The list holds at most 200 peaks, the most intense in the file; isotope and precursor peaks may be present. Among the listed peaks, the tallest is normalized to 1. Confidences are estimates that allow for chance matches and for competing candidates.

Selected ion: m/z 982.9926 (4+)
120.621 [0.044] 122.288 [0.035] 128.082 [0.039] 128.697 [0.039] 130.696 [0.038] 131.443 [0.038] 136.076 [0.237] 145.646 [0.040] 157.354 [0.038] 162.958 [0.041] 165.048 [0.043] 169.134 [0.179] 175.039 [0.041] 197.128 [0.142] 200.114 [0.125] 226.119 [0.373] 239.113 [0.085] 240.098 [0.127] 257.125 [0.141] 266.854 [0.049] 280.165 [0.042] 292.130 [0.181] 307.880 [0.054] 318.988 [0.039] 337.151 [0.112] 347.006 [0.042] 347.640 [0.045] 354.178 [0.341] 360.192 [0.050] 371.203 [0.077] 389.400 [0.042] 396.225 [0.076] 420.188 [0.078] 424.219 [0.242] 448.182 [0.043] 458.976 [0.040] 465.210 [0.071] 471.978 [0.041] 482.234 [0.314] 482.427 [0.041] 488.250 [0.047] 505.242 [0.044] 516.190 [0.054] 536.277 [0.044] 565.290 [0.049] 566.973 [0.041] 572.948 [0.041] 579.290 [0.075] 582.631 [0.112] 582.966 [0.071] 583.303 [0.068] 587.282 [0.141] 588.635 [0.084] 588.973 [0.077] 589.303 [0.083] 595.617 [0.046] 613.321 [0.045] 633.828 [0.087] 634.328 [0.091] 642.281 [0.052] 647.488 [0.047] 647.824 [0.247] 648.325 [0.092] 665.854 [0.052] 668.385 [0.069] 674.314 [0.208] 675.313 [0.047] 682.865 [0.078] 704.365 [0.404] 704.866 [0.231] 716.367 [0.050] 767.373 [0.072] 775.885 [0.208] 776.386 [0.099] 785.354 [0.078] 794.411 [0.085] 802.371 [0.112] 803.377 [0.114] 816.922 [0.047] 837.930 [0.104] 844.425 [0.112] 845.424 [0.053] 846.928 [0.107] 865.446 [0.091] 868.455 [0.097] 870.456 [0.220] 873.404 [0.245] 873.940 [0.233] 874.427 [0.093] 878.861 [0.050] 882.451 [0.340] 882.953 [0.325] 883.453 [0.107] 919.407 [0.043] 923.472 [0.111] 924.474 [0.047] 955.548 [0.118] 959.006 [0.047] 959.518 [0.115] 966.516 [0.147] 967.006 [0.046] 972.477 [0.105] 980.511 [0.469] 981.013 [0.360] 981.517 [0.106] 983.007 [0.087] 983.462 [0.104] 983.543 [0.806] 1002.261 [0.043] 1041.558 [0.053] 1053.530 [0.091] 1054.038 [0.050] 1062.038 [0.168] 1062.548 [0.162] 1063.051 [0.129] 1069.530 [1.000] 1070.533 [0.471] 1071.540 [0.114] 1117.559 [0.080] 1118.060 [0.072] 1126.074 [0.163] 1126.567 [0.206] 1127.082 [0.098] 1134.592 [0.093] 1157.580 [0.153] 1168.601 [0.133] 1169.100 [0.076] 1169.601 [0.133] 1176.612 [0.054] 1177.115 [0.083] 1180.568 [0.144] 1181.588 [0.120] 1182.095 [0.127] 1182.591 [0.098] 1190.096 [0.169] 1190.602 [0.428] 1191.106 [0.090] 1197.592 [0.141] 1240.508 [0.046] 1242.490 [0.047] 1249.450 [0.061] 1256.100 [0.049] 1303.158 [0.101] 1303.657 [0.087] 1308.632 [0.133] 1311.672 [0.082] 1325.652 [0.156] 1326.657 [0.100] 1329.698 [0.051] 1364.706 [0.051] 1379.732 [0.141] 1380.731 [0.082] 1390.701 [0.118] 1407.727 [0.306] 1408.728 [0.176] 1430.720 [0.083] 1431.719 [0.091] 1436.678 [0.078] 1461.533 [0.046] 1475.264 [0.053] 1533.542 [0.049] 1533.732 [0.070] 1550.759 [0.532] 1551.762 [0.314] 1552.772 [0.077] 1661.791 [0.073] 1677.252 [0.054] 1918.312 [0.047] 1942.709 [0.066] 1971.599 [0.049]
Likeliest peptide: (carb)-RPLEQQQPHHIPTSAPVYQQPQQQPVAQSYGGYK
Confidence: 99%
Modifications: carbamylation on the N-terminus
Chemical formula: C174H262N52O53
Explained intensity: 68%
Bonds covered: 20 of 33
From protein: LIM and SH3 domain protein 1 (LASP1, Q14847)
Taxon: Homo sapiens
Ions assigned: 1069.530 y10, 1550.759 y14, 1070.533 y10 M+1, 980.511 b17++, 1190.602 b20++ M+1, 704.365 b11++, 226.119 internal QP, 981.013 b17++ M+1, 354.178 internal QQP, 882.451 b15++, 882.953 b15++ M+1, 1551.762 y14 M+1, 482.234 internal QQQP, 1407.727 b11, 647.824 b10++, 873.404 y8, 424.219 y4, 136.076 imm Y, 873.940 b15-NH3++, 704.866 b11++ M+1, 775.885 y14++, 674.314 y6, 1126.567 b19++ M+1, 292.130 internal YQ, 169.134 internal PV-CO, 1408.728 b11 M+1, 1190.096 b20++, 1062.038 b18++, 1126.074 b19++, 1062.548 b18++ M+1, 1325.652 y12, 1157.580 b9, 1180.568 y11-NH3, 197.128 internal PV, 1197.592 y11, 587.282 y5, 1379.732 a11, 257.125 internal QQ, 1308.632 y12-NH3, 1063.051 b18++ M+2, 1182.095 b20-NH3++ M+1, 200.114 b1, 1181.588 b20-NH3++, 1390.701 b11-NH3, 1071.540 y10 M+2, 803.377 y7 M+1, 802.371 y7, 923.472 b7, 883.453 b15++ M+2, 846.928 b14++, 981.517 b17++ M+2, 972.477 y9, 837.930 b14-H2O++, 1326.657 y12 M+1, 776.386 y14++ M+1, 1182.591 b20-NH3++ M+2, 648.325 b10++ M+1, 1053.530 b18-NH3++, 1191.106 b20++ M+2, 794.411 b13-H2O++, 588.635 b15+++, 1430.720 b24++, 589.303 b15+++ M+2, 1380.731 a11 M+1, 1117.559 b19-NH3++, 1436.678 y13-NH3, 785.354 y7-NH3, 420.188 internal YQQ, 588.973 b15+++ M+1, 1552.772 y14 M+2, 396.225 internal QPVA, 579.290 b9++, 1661.791 y15-NH3, 767.373 y14-NH3++, 1118.060 b19-NH3++ M+1, 1533.732 y14-NH3, 1054.038 b18-NH3++ M+1, 360.192 internal PVY, 488.250 internal PVYQ, 924.474 b7 M+1, 675.313 y6 M+1

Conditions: The analysed material came from Homo sapiens. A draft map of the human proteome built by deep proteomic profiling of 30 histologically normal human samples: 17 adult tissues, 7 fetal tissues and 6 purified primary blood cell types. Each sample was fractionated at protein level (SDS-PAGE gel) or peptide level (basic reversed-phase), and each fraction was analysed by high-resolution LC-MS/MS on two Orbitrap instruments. Sample details: clinical group: histologically normal; time: adult; material: CD4+ T cells; extract: basic reversed-phase peptide fractionation; method: basic reversed-phase fractionation, LTQ Orbitrap Elite; fraction: 07. The sample was digested using trypsin. For these spectra the fragmentation method was HCD.